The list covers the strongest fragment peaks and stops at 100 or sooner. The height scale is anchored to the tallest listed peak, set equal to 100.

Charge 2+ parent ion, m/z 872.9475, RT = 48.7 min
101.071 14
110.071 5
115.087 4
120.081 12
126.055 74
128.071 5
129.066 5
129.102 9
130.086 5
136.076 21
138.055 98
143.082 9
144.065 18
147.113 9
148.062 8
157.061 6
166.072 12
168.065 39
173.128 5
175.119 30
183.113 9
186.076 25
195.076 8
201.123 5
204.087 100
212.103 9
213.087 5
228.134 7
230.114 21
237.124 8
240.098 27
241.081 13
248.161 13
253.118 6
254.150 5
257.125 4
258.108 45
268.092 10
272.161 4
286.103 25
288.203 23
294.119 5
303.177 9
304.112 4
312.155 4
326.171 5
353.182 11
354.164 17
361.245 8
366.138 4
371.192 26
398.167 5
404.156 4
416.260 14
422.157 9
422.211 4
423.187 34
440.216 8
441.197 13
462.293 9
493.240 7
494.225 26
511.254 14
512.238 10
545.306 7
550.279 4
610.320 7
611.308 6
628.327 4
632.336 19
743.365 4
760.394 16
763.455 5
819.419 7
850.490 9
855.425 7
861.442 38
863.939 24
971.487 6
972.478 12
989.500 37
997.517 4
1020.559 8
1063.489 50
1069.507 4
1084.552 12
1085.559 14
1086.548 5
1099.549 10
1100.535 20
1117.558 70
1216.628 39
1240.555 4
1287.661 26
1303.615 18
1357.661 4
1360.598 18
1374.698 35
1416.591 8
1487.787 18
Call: QELSAVQQTQSELQR
Confidence: 99%
Mods: none
Monoisotopic mass: 1743.8751 Da
Share of listed intensity explained: 45%
Bond coverage: 13 of 14
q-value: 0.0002
Precursor neutral mass: 1743.880 Da
Peaks accounted for:
- y1, 175.119
- y2, 303.177
- y3, 416.260
- y4, 545.306
- y5, 632.336
- y6, 760.394
- y7, 861.442
- y8, 989.500
- y9, 1117.558
- y10, 1216.628
- y11, 1287.661
- y12, 1374.698
- y13, 1487.787
- b2, 258.108
- b3, 371.192
- b6, 628.327
- y6-17, 743.365
- y8-18, 971.487
- y8-17, 972.478
- y9-18, 1099.549
- y9-17, 1100.535
- y9-18^2+, 550.279
- y12-17, 1357.661
- b2-18, 240.098
- b2-17, 241.081
- b3-18, 353.182
- b3-17, 354.164
- b4-18, 440.216
- b4-17, 441.197
- b5-18, 511.254
- b5-17, 512.238
- b6-18, 610.320
- b6-17, 611.308
- a1, 101.071
- a2, 230.114
- precursor-18^2+, 863.939
- LS-28 internal, 173.128
- LS-18 internal, 183.113
- LS internal, 201.123
- VQ internal, 228.134
- LSA-18 internal, 254.150
- QQ internal, 257.125
- LSA internal, 272.161

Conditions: Species: Drosophila melanogaster. The digesting enzyme was trypsin. Fragmentation was carried out by HCD, with Q Exactive as the instrument.